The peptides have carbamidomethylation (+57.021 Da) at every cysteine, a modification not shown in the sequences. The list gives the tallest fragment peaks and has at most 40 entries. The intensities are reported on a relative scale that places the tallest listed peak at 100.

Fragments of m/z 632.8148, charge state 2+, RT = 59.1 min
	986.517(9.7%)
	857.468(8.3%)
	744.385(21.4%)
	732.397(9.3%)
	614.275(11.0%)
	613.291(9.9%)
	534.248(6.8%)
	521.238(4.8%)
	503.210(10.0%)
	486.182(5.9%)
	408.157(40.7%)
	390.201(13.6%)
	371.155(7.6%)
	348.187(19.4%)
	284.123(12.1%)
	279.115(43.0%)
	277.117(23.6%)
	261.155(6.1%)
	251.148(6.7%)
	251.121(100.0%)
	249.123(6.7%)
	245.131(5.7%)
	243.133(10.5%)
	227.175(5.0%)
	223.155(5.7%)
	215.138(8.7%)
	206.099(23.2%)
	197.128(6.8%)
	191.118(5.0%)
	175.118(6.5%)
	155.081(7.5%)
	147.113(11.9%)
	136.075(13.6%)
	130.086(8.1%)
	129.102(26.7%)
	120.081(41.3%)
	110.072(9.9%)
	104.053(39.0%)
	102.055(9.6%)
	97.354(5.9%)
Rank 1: MFELLPGESNK
Probability: 99%
Elemental formula: C56H89N13O18S | Matched intensity: 82% | Protein match: Serglycin (SRGN, P10124) | Species: Homo sapiens | Observed mass: 1263.615 Da | Order not shown by the fragments: M1-F2, L5-P6, G7-E8
Matched peaks:
ion	m/z
imm. E	102.06
imm. M	104.05
imm. F	120.08
y1-H2O	129.10
y1-NH3	130.09
y1	147.11
internal PG	155.08
internal EL-CO	215.14
internal LL	227.18
internal EL	243.13
internal FE-CO	249.12
a2	251.12
y2	261.16
internal FE	277.12
b2	279.12
internal PGE	284.12
y3	348.19
internal PGES	371.16
internal FEL	390.20
b3	408.16
b4	521.24
y5	534.25
y6-H2O	613.29
y6-NH3	614.28
y7	744.39
y8	857.47
y9	986.52

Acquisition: organism=Homo sapiens. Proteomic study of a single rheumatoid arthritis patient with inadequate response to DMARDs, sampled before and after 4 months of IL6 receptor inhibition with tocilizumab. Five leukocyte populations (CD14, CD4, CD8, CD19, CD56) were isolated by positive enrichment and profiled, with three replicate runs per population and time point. Recorded for this sample: clinical group: rheumatoid arthritis; material: CD56+ NK cells; treatment: tocilizumab; time: 4 months; method: LC-MS/MS Q Exactive. Fragmentation mode: HCD.